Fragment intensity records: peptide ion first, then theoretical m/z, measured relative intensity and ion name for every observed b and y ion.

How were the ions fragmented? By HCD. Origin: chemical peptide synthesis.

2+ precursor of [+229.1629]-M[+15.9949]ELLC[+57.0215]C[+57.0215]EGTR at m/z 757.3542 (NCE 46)
m/z 175.1190, RelativeIntensity 100, assignment y1
m/z 333.1881, RelativeIntensity 70, assignment y3
m/z 622.2614, RelativeIntensity 18, assignment y5
m/z 462.2307, RelativeIntensity 16, assignment y4
m/z 1008.4601, RelativeIntensity 16, assignment y8
m/z 782.2920, RelativeIntensity 15, assignment y6
m/z 1137.5027, RelativeIntensity 13, assignment y9
m/z 895.3760, RelativeIntensity 12, assignment y7
m/z 506.2482, RelativeIntensity 11, assignment b2
m/z 276.1666, RelativeIntensity 10, assignment y2
m/z 619.3323, RelativeIntensity 8, assignment b3
m/z 732.4163, RelativeIntensity 7, assignment b4

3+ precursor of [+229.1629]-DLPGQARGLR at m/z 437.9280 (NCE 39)
m/z 484.2934, RelativeIntensity 100, assignment y9^2+
m/z 458.2812, RelativeIntensity 91, assignment b2
m/z 345.1971, RelativeIntensity 55, assignment b1
m/z 175.1190, RelativeIntensity 47, assignment y1
m/z 427.7514, RelativeIntensity 41, assignment y8^2+
m/z 555.3340, RelativeIntensity 39, assignment b3
m/z 612.3555, RelativeIntensity 25, assignment b4
m/z 740.4140, RelativeIntensity 24, assignment b5
m/z 512.7905, RelativeIntensity 7, assignment b8^2+
m/z 569.3325, RelativeIntensity 7, assignment b9^2+
m/z 286.6850, RelativeIntensity 4, assignment y5^2+
m/z 854.4955, RelativeIntensity 4, assignment y8
m/z 288.2030, RelativeIntensity 3, assignment y2
m/z 379.2250, RelativeIntensity 3, assignment y7^2+
m/z 811.4511, RelativeIntensity 3, assignment b6
m/z 572.3627, RelativeIntensity 2, assignment y5
m/z 700.4213, RelativeIntensity 2, assignment y6
m/z 757.4427, RelativeIntensity 2, assignment y7

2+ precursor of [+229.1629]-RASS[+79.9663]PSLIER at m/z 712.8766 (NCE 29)
m/z 714.4145, RelativeIntensity 100, assignment y6
m/z 175.1190, RelativeIntensity 40, assignment y1
m/z 386.2713, RelativeIntensity 17, assignment b1
m/z 417.2456, RelativeIntensity 10, assignment y3
m/z 304.1616, RelativeIntensity 7, assignment y2
m/z 1250.6343, RelativeIntensity 6, assignment b9
m/z 530.3297, RelativeIntensity 5, assignment y4
m/z 457.3084, RelativeIntensity 4, assignment b2
m/z 544.3405, RelativeIntensity 4, assignment b3
m/z 625.8208, RelativeIntensity 3, assignment b9^2+
m/z 711.3388, RelativeIntensity 3, assignment b4
m/z 1039.4819, RelativeIntensity 3, assignment y9
m/z 1008.5077, RelativeIntensity 2, assignment b7
m/z 1121.5918, RelativeIntensity 1, assignment b8

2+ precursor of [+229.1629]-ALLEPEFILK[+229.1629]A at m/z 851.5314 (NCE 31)
m/z 1046.6448, RelativeIntensity 100, assignment y7
m/z 656.4180, RelativeIntensity 74, assignment b4
m/z 807.0076, RelativeIntensity 33, assignment b10^2+
m/z 527.3754, RelativeIntensity 29, assignment b3
m/z 414.2914, RelativeIntensity 24, assignment b2
m/z 1175.6874, RelativeIntensity 23, assignment y8
m/z 1288.7714, RelativeIntensity 20, assignment y9
m/z 301.2073, RelativeIntensity 17, assignment b1
m/z 560.3969, RelativeIntensity 14, assignment y3
m/z 447.3128, RelativeIntensity 12, assignment y2
m/z 1142.6659, RelativeIntensity 12, assignment b8
m/z 1401.8555, RelativeIntensity 12, assignment y10
m/z 1029.5818, RelativeIntensity 11, assignment b7
m/z 820.5494, RelativeIntensity 9, assignment y5
m/z 882.5134, RelativeIntensity 9, assignment b6
m/z 1255.7500, RelativeIntensity 9, assignment b9
m/z 673.4810, RelativeIntensity 7, assignment y4
m/z 949.5920, RelativeIntensity 3, assignment y6